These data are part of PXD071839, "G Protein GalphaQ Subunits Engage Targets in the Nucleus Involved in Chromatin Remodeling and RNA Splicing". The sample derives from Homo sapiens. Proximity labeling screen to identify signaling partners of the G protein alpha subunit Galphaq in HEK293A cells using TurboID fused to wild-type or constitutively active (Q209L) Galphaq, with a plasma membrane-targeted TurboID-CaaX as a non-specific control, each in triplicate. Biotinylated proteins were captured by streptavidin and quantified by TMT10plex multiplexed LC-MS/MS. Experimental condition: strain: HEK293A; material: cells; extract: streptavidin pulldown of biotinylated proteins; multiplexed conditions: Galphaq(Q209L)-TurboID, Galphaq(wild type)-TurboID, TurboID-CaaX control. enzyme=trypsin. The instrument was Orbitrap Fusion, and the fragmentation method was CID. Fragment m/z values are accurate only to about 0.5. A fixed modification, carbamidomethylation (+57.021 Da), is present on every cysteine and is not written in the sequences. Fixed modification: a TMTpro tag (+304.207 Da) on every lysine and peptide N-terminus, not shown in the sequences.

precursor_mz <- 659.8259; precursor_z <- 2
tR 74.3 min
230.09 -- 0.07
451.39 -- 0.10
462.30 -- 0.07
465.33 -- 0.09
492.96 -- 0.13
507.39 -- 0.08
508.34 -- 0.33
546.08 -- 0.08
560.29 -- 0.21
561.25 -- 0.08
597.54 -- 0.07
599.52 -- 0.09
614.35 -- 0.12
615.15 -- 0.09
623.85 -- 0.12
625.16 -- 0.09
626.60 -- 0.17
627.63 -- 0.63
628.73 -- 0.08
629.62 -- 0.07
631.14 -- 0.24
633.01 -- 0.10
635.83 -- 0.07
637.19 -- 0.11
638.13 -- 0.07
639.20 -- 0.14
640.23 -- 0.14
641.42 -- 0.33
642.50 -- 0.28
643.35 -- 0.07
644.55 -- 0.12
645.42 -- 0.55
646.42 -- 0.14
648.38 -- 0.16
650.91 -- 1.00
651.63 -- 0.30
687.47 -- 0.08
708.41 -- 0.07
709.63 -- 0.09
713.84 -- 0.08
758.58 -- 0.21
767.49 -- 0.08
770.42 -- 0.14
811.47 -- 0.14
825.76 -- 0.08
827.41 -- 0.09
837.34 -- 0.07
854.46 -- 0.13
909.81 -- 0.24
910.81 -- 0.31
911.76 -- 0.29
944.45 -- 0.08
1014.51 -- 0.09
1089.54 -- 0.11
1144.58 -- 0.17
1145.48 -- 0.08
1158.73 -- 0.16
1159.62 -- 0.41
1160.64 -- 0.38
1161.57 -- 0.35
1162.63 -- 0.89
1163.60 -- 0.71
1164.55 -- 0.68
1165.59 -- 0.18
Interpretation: CSSMSSLSR
Estimated confidence: 0.90
PTMs: only the fixed ones
Molecular formula: C45[13C]7H92N14[15N]2O19S2
Calculated monoisotopic mass: 1317.6342 Da
Mass error: +2.3 ppm
Explained intensity: 18%
Bond coverage: 7 of 8
Protein match: Protein transport protein Sec16A (SEC16A, O15027)
Protein positions: 2293-2301
Species: Homo sapiens
Neutral mass: 1317.637 Da
Fragment matches: 462.30 = y4, 767.49 = y7, 854.46 = y8, 465.33 = b1, 639.20 = b3, 770.42 = b4, 944.45 = b6, 1144.58 = b8, 837.34 = y8-NH3, 650.91 = precursor-H2O 2+, 651.63 = precursor-NH3 2+, 1145.48 = b8 isotope